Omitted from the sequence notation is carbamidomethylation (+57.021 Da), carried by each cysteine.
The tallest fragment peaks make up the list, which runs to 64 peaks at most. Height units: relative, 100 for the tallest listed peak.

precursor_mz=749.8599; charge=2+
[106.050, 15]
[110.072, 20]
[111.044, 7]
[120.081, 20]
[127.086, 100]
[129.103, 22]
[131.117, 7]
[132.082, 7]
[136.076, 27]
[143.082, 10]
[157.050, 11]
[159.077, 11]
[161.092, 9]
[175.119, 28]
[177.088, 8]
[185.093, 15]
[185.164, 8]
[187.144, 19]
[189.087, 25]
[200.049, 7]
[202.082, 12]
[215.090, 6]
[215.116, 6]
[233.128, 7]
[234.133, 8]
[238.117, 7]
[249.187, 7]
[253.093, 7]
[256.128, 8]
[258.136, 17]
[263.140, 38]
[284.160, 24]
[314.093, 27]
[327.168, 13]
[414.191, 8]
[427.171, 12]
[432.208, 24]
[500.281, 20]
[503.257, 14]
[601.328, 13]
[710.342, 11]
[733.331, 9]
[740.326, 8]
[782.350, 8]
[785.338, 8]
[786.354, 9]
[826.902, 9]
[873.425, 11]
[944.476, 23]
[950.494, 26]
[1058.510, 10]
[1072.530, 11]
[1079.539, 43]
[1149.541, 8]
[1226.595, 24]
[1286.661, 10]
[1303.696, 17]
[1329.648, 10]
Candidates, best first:
1) GGSAFETTFTPVER (99%)
Modifications: none; Formula: C66H99N17O23; Calculated monoisotopic mass: 1497.7100 Da; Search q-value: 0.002; Species: Pseudomonas aeruginosa
Identified fragments: [(120.081, "Imm-F"), (175.119, "y1"), (202.082, "b3"), (500.281, "y4"), (601.328, "y5"), (950.494, "y8"), (1079.539, "y9"), (1226.595, "y10")]

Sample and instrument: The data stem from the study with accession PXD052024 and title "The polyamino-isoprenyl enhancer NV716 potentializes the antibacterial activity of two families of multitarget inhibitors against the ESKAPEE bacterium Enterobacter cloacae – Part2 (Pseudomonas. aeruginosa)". The sample is from Pseudomonas aeruginosa BWHPSA046. Target proteins of the cyclophostin/cyclipostin analog inhibitor probe CyC32yne were captured from a total lysate of Pseudomonas aeruginosa PAO1 by click-chemistry activity-based protein profiling. Probe-treated lysate was compared with a DMSO control lysate by label-free proteomics. Lysate (1 mg/mL) incubated with CyC32yne 200 µM or DMSO overnight; click reaction with desthiobiotin-PEG3-azide; acetone precipitation; streptavidin enrichment; in-gel trypsin digestion; nanoLC-MS/MS on Q Exactive Plus (HCD). Conditions of this sample: strain: PAO1; material: total cell lysate; extract: streptavidin enrichment of desthiobiotin-clicked proteins. The peptides result from digestion with trypsin. The data come from Q Exactive Plus. Peaks come from MaxQuant's processed lists, in which most multiply charged fragments are given as 1+.